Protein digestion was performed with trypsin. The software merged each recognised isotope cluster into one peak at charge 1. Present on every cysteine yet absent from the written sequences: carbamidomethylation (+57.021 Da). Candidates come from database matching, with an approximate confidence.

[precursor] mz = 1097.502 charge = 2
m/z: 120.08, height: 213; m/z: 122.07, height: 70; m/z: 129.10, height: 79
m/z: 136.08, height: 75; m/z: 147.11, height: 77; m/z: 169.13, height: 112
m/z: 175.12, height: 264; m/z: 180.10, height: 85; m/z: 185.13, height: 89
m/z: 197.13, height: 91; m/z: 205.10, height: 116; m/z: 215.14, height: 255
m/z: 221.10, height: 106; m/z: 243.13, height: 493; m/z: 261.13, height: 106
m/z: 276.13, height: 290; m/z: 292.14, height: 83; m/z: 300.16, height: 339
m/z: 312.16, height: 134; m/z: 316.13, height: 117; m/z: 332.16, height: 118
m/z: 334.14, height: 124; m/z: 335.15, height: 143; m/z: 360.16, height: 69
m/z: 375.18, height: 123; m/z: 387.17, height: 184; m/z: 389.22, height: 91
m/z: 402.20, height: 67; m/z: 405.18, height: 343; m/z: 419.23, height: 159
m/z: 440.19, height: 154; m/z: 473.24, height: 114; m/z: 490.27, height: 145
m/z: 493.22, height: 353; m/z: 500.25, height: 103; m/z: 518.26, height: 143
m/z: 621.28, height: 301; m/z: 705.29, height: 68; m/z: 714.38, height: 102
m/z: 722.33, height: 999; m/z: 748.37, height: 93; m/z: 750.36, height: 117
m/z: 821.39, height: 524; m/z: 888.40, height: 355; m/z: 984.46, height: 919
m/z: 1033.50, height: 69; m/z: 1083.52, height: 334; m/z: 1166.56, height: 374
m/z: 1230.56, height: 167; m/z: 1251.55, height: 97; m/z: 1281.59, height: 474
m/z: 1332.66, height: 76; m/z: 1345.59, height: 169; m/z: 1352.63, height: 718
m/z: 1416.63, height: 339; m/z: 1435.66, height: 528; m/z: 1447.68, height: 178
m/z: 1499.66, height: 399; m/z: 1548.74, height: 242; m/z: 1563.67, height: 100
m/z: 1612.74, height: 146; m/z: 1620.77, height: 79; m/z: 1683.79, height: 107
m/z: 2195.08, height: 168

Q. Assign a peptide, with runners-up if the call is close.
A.
#1 LEGFALM(ox)ADM(ox)VYVTQSACR 0.99

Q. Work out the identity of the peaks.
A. y6 = 722.33 | y8 = 984.46 | y12-CH4SO = 1352.63 | y7 = 821.39 | b2 = 243.13 | y11-CH4SO = 1281.59 | y13-CH4SO = 1499.66 | y10-CH4SO = 1166.56 | y4 = 493.22 | internal EGFA = 405.18 | b3 = 300.16 | y12 = 1416.63 | y9 = 1083.52 | y5 = 621.28 | internal GFA = 276.13 | y1 = 175.12 | a2 = 215.14 | imm F = 120.08 | y11 = 1345.59 | y10 = 1230.56 | y14-CH4SO = 1612.74 | a5 = 490.27 | y2 = 335.15 | b5 = 518.26 | internal EGF = 334.14 | internal ALM(ox) = 332.16 | internal EGF-H2O = 316.13 | internal GF = 205.10 | b15-H2O = 1683.79 | internal LM(ox) = 261.13 | b5-H2O = 500.25 | b7-CH4SO = 714.38 | y13 = 1563.67 | internal GFAL = 389.22 | internal AL = 185.13 | imm Y = 136.08 | y6-NH3 = 705.29